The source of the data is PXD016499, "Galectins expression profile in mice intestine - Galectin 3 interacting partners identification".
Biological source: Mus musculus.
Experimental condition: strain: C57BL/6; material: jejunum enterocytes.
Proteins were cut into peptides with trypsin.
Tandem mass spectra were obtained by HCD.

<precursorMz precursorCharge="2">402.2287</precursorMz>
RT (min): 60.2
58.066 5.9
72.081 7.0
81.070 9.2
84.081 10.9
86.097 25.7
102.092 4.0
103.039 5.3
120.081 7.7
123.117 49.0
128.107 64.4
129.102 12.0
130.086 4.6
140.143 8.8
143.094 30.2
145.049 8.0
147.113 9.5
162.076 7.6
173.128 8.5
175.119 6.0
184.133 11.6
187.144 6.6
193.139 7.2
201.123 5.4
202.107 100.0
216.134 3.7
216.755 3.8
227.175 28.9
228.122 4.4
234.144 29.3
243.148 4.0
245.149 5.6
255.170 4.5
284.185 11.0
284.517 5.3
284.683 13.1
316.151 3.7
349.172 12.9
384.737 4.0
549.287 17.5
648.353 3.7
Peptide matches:
  [Acetyl]-LVSIDSK (85%)
Modified residues: acetylation on the N-terminus
Monoisotopic mass: 802.4436 Da
Error: -1.0 ppm
Intensity explained: 42%
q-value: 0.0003
Residues the ladder does not order: S3-I4
Explained peaks: 128.107 a1 | 234.144 y2 | 227.175 a2 | 86.097 immonium L/I | 549.287 y5 | 349.172 y3 | 129.102 y1-H2O | 84.081 immonium K-NH3 | 147.113 y1 | 72.081 immonium V | 130.086 y1-NH3 | 255.170 b2 | 648.353 y6 | 316.151 internal SID | 216.134 y2-H2O